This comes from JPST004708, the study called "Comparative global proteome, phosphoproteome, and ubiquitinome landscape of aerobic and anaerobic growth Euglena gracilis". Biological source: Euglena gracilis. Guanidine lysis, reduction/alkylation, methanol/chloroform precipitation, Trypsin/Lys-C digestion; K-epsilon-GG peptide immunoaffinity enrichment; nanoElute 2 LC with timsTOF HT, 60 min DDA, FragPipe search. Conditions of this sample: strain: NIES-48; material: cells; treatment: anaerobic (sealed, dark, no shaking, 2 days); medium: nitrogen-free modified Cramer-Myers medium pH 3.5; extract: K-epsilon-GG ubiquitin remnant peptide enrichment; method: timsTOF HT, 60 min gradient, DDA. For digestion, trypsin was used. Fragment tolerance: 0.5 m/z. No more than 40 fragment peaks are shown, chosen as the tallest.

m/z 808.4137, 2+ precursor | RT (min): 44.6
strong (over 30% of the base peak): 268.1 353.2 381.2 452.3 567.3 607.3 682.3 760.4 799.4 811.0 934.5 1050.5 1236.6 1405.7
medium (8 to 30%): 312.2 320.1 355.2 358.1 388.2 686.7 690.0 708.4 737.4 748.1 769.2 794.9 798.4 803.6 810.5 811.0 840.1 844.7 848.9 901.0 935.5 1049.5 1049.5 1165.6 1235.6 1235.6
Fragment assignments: {"b3": 268.1, "a4": 353.2, "b4": 381.2, "b5": 452.3, "b6": 567.3, "y5": 607.3, "b7": 682.3, "y6": 708.4, "y14(2+)": 760.4, "p-H2O(2+)": 799.4, "y8": 934.5, "y8 isotope": 935.5, "y9": 1049.5, "y11": 1235.6, "y13": 1405.7}
Candidate: PLGLADDPETFAELK
Confidence in the match: confident
Modifications: none
Error: -0.8 ppm
Intensity explained: 56%
Backbone bonds with an ion: 9 of 14
Measured neutral mass: 1614.813 Da